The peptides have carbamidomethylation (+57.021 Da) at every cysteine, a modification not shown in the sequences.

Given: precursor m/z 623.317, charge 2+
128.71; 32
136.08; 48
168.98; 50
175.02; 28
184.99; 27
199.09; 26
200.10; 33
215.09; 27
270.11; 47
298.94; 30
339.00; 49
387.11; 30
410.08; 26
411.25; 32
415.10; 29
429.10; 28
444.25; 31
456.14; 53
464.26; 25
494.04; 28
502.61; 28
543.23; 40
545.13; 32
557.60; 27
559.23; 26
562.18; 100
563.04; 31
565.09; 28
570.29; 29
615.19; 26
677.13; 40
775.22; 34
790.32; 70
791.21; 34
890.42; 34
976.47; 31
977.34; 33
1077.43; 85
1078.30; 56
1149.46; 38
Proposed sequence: PATSVLDINCR
Assignment confidence: 99%
Mods: only the fixed ones | Theoretical neutral mass: 1244.6183 Da | Bonds covered: 6 of 10 | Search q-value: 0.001 | Protein match: Glucose-methanol-choline oxidoreductase (Tery_0275, Q119R7) | Protein positions: 454-464 | Species: Trichodesmium erythraeum | Order not fixed by the main ion series: P1-A2, S4-V5, I8-C10
Fragment matches:
128.71; 32 <unassigned>
136.08; 48 <unassigned>
168.98; 50 <b2>
175.02; 28 <y1>
184.99; 27 <unassigned>
199.09; 26 <unassigned>
200.10; 33 <unassigned>
215.09; 27 <unassigned>
270.11; 47 <b3>
298.94; 30 <unassigned>
339.00; 49 <y5++ or b4-H2O>
387.11; 30 <y6-H2O++ or y6-NH3++>
410.08; 26 <unassigned>
411.25; 32 <unassigned>
415.10; 29 <unassigned>
429.10; 28 <unassigned>
444.25; 31 <unassigned>
456.14; 53 <b5>
464.26; 25 <unassigned>
494.04; 28 <unassigned>
502.61; 28 <unassigned>
543.23; 40 <unassigned>
545.13; 32 <unassigned>
557.60; 27 <unassigned>
559.23; 26 <unassigned>
562.18; 100 <y4>
563.04; 31 <y4 isotope>
565.09; 28 <unassigned>
570.29; 29 <unassigned>
615.19; 26 <parent-NH3++>
677.13; 40 <y5>
775.22; 34 <unassigned>
790.32; 70 <y6>
791.21; 34 <y6 isotope>
890.42; 34 <unassigned>
976.47; 31 <y8>
977.34; 33 <unassigned>
1077.43; 85 <y9>
1078.30; 56 <y9 isotope>
1149.46; 38 <unassigned>

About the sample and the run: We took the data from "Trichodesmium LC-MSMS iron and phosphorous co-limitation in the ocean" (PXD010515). Source organism: Trichodesmium erythraeum IMS101. The sample: strain: IMS101. Protease: trypsin. Instrument | Orbitrap Fusion. Fragment masses are of low resolution, good to about 0.5 m/z.